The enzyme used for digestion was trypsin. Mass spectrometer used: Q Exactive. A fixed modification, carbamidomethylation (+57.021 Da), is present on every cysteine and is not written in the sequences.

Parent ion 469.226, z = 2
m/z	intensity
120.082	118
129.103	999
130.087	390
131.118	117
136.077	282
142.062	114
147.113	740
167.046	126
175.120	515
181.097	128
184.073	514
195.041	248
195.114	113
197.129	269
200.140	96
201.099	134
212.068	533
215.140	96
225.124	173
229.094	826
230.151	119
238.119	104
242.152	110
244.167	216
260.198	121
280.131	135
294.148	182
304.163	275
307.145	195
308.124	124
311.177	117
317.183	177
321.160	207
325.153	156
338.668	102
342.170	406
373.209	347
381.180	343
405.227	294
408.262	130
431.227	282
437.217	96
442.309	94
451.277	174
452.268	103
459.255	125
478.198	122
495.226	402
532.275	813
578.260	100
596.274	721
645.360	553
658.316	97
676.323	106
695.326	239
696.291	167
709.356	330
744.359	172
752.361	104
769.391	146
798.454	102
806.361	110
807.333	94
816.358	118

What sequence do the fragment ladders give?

The neutral mass calculated from the precursor m/z 469.226 and charge 2+ is 936.437 Da.

y-ion ladder, read starting at the C-terminus, from H2O plus a proton (19.018):
y1 147.113: +128.095 = K
y2 294.148: +147.035 = M(+15.99)
y3 381.180: +87.032 = S
y4 495.226: +114.046 = N
y5 596.274: +101.048 = T
y6 709.356: +113.082 = L/I
From the final y ion to the full peptide (MH+): 228.09 = a mass that would fit M + P, or N + N

Result: <gap 228.09>LTNSM(ox)K, incomplete where a mass is shown. Mass does not tell L from I, so L stands for either.

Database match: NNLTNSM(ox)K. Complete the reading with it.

228.09 Da is NN, whose residues add up to 228.086.
Peptide mass: 936.433 Da (calculated).

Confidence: 0.99
What each peak is: 147.113 -> y1, 294.148 -> y2, 381.180 -> y3, 495.226 -> y4, 596.274 -> y5, 709.356 -> y6, 229.094 -> b2, 129.103 -> y1-H2O, 130.087 -> y1-NH3, 230.151 -> y2-CH4SO, 317.183 -> y3-CH4SO, 431.227 -> y4-CH4SO, 478.198 -> y4-NH3, 532.275 -> y5-CH4SO, 578.260 -> y5-H2O, 645.360 -> y6-CH4SO, 806.361 -> y7-NH3, 212.068 -> b2-NH3, 325.153 -> b3-NH3, 201.099 -> a2